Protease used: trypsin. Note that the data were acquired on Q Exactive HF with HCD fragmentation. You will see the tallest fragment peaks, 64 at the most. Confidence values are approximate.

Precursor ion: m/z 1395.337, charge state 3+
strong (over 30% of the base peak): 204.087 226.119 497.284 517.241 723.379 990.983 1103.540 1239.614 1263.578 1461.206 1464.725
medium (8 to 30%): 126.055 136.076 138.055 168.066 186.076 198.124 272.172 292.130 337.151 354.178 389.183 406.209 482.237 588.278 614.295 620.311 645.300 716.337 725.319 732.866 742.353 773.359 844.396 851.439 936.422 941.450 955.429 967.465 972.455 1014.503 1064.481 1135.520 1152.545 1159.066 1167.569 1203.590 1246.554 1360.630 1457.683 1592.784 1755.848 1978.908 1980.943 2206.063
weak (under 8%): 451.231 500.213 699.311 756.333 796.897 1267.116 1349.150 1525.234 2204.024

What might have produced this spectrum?
YQPQQQYQAQPQYQAQPQPQYQPQPQYQPEPQPR, very high

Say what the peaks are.
272.17 = y2+, 497.28 = y4+, 723.38 = y6+, 851.44 = y7+, 1014.50 = y8+, 1239.61 = y10+, 620.31 = y10++, 1464.73 = y12+, 732.87 = y12++, 1592.78 = y13+, 796.90 = y13++, 1755.85 = y14+, 1980.94 = y16+, 990.98 = y16++, 2206.06 = y18+, 1103.54 = y18++, 1167.57 = y19++, 1267.12 = y21++, 1461.21 = y24++, 1525.23 = y25++, 292.13 = b2+, 389.18 = b3+, 517.24 = b4+, 645.30 = b5+, 773.36 = b6+, 936.42 = b7+, 1064.48 = b8+, 1135.52 = b9+, 1263.58 = b10+, 1360.63 = b11+, 1978.91 = b16+, 2204.02 = b18+, 1159.07 = y19-NH3++, 500.21 = b4-NH3+, 756.33 = b6-NH3+, 1246.55 = b10-NH3+, 198.12 = int. QP-CO, 226.12 = int. QP, 354.18 = int. QPQ, 451.23 = int. QPQP, 482.24 = int. QPQQ, 588.28 = int. PQYQA, 614.30 = int. PQPQY, 716.34 = int. PQYQAQ, 742.35 = int. PQPQYQ, 136.08 = Y immonium

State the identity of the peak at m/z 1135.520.
m/z 1135.520 = b9+; the first 9 residues (YQPQQQYQA), charge 1+.

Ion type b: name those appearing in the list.
b2, b3, b4, b5, b6, b7, b8, b9, b10, b11, b16 and b18.

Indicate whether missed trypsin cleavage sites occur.
Count: 0.

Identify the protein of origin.
Putative cuticle protein (BmorCPR10, C0H6K1), residues 176 to 209.